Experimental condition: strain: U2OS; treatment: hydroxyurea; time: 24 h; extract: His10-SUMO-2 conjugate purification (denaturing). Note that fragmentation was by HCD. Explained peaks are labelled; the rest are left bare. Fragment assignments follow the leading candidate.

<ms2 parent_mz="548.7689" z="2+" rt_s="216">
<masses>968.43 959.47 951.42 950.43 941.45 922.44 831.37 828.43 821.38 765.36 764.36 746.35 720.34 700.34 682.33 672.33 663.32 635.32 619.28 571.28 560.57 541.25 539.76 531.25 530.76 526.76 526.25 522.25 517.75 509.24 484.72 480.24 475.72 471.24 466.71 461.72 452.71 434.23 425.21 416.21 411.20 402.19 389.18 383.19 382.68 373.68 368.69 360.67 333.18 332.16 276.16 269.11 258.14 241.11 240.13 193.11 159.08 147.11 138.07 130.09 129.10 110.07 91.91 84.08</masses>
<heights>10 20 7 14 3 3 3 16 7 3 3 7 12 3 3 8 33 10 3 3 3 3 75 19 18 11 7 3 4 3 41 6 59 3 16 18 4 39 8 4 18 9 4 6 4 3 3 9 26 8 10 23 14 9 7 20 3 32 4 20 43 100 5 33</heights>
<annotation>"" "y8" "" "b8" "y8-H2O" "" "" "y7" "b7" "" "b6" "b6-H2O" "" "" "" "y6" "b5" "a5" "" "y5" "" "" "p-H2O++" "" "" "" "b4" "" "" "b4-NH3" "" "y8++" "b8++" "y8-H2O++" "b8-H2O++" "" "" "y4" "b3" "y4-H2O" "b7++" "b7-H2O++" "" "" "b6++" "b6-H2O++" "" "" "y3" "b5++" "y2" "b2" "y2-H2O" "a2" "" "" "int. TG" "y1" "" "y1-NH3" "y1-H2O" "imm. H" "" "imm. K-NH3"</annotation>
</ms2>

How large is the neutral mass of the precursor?
1095.523 Da, found by subtracting 1.00728 from the m/z and multiplying the difference by 2.

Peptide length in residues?
Length: 9 residues.

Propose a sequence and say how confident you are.
HMRTHTGEK, probability 0.99

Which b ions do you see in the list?
b2, b3, b4, b5, b6, b7 and b8.